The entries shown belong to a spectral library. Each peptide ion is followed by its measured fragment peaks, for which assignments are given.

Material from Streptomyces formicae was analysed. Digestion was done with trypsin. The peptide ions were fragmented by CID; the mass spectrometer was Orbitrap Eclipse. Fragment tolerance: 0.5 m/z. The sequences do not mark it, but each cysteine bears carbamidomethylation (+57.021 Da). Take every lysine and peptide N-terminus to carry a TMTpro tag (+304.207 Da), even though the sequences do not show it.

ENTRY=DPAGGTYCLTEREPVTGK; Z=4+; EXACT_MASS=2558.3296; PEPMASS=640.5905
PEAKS
631.99 = 100
878.36 = 64 "b13^2"
877.87 = 63
508.37 = 61 "y2"
609.45 = 59 "y3"
684.83 = 51
614.80 = 36
588.48 = 36 "b3"
685.45 = 34
878.88 = 32
451.29 = 29 "y1"
976.45 = 27 "b15^2"
975.95 = 27
403.27 = 26 "y5^2"
606.17 = 22
614.28 = 21
610.42 = 21 "y3 M+1"
651.13 = 20
305.27 = 18 "y3^2"
698.46 = 18
605.65 = 18
618.29 = 18
612.27 = 17
977.02 = 16
564.36 = 15
617.77 = 15
605.10 = 14
627.01 = 14
580.13 = 14
623.56 = 13
785.45 = 13 "b6-18"
628.87 = 12
797.89 = 12 "y11^2"
717.43 = 12 "y10^2"
678.61 = 12
585.77 = 11
587.31 = 11
632.67 = 11
651.76 = 11
697.89 = 11
END
Estimated confidence: 99%

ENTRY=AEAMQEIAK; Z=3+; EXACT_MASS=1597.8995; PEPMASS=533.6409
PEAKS
574.78 = 100 "b8^2"
522.39 = 94 "y2"
482.76 = 87 "b6^2"
451.30 = 62 "y1"
513.00 = 37
575.39 = 26
964.49 = 24 "b6"
523.36 = 21 "y2 M+1"
483.25 = 20
539.28 = 19
418.18 = 16 "b5^2"
498.86 = 12
574.08 = 11
452.29 = 10 "y1 M+1"
707.42 = 10 "b4"
635.46 = 9 "y3"
576.24 = 8
539.84 = 7
508.99 = 7
965.43 = 7 "b6 M+1"
508.69 = 6
354.17 = 6 "b4^2"
318.17 = 6
963.40 = 5
482.19 = 5
258.13 = 5
835.38 = 5 "b5"
450.32 = 4
504.41 = 4 "y2-18"
513.41 = 3
446.79 = 3 "y5^2"
538.67 = 3
493.62 = 3
962.48 = 3
764.41 = 3 "y4"
388.30 = 3
418.71 = 3
708.42 = 3 "b4 M+1"
474.18 = 3
382.64 = 3
END
Estimated confidence: 99%